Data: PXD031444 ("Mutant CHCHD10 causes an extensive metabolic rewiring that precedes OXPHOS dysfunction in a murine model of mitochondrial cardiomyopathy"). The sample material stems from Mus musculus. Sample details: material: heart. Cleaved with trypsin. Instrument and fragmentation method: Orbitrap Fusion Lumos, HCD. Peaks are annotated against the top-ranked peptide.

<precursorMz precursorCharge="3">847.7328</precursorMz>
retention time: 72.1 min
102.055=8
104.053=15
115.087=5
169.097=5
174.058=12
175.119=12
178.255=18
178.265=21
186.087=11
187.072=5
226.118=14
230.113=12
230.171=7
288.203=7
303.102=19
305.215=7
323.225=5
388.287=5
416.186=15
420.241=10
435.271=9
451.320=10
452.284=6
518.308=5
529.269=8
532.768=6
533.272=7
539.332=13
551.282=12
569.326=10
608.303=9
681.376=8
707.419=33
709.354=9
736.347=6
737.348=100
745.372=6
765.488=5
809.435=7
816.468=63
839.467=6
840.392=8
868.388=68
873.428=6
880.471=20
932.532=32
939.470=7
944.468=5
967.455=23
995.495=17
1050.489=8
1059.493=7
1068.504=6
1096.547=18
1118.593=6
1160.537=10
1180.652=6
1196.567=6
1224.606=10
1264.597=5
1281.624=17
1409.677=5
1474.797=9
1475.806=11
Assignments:
  175.119 y1 +R
  288.203 y2 +L
  435.271 y3 +F
  745.372 y5 +YM(ox)
  873.428 y6 +Q
  944.468 y7 +A
  1059.493 y8 +D
  1160.537 y9 +T
  420.241 b1 +(tmtpro)-D
  551.282 b2 +M
  608.303 b3 +G
  737.348 b4 +E
  868.388 b5 +M
  967.455 b6 +V
  1068.504 b7 +T
  1196.567 b8 +Q
  518.308 y4-CH4SO
  681.376 y5-CH4SO
  809.435 y6-CH4SO
  880.471 y7-CH4SO
  995.495 y8-CH4SO
  1096.547 y9-CH4SO
  1224.606 y10-CH4SO
  1281.624 y11-CH4SO
  1409.677 y12-CH4SO
  533.272 b2-H2O
  1050.489 b7-H2O
  709.354 a4
  840.392 a5
  102.055 E immonium
  104.053 M immonium
  305.215 intact tag
Assignment: (tmtpro)-DMGEMVTQGQTDAQYM(ox)FLR - 99%
Elemental formula: C101[13C]7H170N26[15N]2O36S3
Calculated monoisotopic mass: 2540.1670 Da
Mass error: +3.8 ppm
Explained intensity: 54%
Backbone bonds with an ion: 16 of 18
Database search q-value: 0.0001
Protein's organism: Mus musculus
Neutral mass: 2540.177 Da